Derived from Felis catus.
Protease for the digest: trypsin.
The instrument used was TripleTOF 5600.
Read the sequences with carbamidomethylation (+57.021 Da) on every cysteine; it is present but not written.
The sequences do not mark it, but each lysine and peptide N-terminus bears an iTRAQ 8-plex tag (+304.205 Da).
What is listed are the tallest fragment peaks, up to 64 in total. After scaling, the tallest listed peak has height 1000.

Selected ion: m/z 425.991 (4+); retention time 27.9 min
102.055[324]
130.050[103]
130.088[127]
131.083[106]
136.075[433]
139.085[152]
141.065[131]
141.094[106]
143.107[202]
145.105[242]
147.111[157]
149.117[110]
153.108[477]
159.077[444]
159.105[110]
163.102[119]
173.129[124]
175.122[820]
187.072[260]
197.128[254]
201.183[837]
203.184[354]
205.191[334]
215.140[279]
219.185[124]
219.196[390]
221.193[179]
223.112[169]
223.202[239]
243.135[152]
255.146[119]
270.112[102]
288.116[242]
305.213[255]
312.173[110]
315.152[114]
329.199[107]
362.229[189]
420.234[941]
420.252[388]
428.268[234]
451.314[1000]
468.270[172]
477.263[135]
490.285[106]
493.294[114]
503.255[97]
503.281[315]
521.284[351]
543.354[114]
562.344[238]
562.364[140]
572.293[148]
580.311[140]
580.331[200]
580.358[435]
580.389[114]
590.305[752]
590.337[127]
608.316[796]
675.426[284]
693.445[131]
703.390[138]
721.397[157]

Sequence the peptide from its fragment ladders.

Converting the precursor at m/z 425.991 (4+) to neutral mass gives 1699.935 Da.

Series: y; read from: C-terminus; start: water plus a proton (19.018):
y1 451.314: +432.296 = K(+304.21)
y2 580.358: +129.044 = E
y3 693.445: +113.087 = L/I
What remains between the final y ion and the whole peptide (MH+)? 1007.50 = a gap that this step does not resolve

b-ion ladder, read starting at the N-terminus, from a single proton (1.007):
b1 420.234: +419.227 = D with the terminal +304.21
b2 521.284: +101.050 = T
b3 608.316: +87.032 = S
b4 721.397: +113.081 = L/I

Joining the ladders at b 721.397 and y 693.445: 287.11 = maybe T + W; order not shown

Partial sequence: DTSL[287.11 Da]LEK. Read L as L or I.

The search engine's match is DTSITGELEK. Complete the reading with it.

287.11 = TGE (calculated 287.112)
The peptide's calculated mass is 1699.945 Da.

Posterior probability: 99%
Labelled peaks:
  102.055 imm. E
  288.116 TGE internal
  305.213 whole tag
  420.234 b1
  451.314 y1
  493.294 a2
  521.284 b2
  562.344 y2-H2O
  580.358 y2
  590.305 b3-H2O
  608.316 b3
  675.426 y3-H2O
  693.445 y3
  703.390 b4-H2O
  721.397 b4